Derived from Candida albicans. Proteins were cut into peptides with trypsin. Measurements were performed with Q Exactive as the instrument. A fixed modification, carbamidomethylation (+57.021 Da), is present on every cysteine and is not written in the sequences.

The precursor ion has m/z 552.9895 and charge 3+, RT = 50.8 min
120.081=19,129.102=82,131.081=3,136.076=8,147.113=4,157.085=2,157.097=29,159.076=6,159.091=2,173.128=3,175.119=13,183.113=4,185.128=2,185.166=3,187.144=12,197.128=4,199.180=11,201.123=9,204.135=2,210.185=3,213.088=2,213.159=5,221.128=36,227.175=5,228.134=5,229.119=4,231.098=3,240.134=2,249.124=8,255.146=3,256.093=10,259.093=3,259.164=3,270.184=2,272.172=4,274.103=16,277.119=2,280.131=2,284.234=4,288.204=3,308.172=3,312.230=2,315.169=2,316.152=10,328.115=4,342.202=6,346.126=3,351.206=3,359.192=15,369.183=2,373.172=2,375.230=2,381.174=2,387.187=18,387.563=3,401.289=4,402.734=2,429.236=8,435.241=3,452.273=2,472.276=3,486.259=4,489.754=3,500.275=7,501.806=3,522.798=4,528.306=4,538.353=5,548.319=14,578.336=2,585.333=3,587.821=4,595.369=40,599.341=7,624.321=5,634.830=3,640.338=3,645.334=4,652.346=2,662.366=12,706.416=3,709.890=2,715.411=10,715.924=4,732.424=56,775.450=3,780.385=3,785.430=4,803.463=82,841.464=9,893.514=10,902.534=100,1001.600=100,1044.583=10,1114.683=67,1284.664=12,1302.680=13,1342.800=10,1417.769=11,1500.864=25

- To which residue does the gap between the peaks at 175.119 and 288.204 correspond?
  The distance between the peaks is 113.085, which fits the residue mass of leucine or isoleucine (L/I), 113.084.

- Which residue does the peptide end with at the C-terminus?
  Arginine, R.

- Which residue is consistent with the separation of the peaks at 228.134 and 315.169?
  The gap amounts to 87.035; the matching residue is serine (S) at residue mass 87.032.

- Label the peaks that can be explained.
    129.102 a2
  131.081 internal-AS-CO
  157.097 b2
  159.076 internal-AS
  175.119 y1
  185.166 internal-IV-CO
  199.180 internal-II-CO
  201.123 internal-DI-CO
  213.159 internal-IV
  227.175 internal-II
  228.134 b3
  229.119 internal-DI
  256.093 internal-ASD-H2O
  270.184 internal-VVA
  274.103 internal-ASD
  288.204 y2
  308.172 internal-VAH
  312.230 internal-IVV
  315.169 b4
  316.152 internal-SDI
  342.202 internal-DII
  373.172 internal-VASD
  387.187 internal-ASDI
  401.289 y3
  429.236 internal-SDII
  522.798 b11-H2O++
  538.353 y4
  578.336 y5-NH3
  595.369 y5
  706.416 y13-H2O++
  715.411 y13++
  732.424 y6
  803.463 y7
  902.534 y8
  1001.600 y9
  1044.583 b11-H2O
  1114.683 y10
  1342.800 y12
  1500.864 y14

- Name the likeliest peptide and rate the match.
  GVASDIIVVAHGHILR
How sure: very high